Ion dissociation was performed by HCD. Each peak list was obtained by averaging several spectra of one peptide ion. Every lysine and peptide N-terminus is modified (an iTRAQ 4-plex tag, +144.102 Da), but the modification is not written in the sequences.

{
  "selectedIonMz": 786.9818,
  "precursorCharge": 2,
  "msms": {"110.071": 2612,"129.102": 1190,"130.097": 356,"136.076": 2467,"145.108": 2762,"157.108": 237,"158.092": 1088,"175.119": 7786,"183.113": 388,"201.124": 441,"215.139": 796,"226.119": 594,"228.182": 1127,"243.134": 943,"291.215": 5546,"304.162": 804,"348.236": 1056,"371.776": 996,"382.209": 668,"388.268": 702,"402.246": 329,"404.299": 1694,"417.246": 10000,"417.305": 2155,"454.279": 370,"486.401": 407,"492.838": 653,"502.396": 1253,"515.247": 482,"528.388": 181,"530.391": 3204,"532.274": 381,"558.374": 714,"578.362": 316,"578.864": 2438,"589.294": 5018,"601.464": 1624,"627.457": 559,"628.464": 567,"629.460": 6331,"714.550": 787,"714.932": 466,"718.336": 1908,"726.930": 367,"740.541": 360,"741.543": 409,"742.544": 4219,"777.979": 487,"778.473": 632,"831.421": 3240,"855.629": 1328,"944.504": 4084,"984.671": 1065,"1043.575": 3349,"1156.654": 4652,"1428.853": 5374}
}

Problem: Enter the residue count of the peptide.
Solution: 11 residues long.

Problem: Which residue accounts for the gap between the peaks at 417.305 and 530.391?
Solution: Here the gap is 113.086, a match for leucine or isoleucine (L/I) with its residue mass of 113.084.

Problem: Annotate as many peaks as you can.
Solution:
* 145.108 = intact tag
* 157.108 = y1-H2O+
* 158.092 = y1-NH3+
* 175.119 = y1+
* 215.139 = int IE-CO
* 243.134 = int IE
* 304.162 = y2+
* 417.246 = y3+
* 417.305 = b1+
* 492.838 = b6++
* 502.396 = a2+
* 515.247 = y4-NH3+
* 530.391 = b2+
* 532.274 = y4+
* 578.864 = b8++
* 589.294 = y5+
* 601.464 = a3+
* 629.460 = b3+
* 714.550 = a4+
* 718.336 = y6+
* 742.544 = b4+
* 777.979 = prec-H2O++
* 778.473 = prec-NH3++
* 831.421 = y7+
* 855.629 = b5+
* 944.504 = y8+
* 984.671 = b6+
* 1043.575 = y9+
* 1156.654 = y10+

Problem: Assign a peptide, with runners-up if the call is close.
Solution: KLVIIEGDLER
Match probability: 99%
Other candidates: none found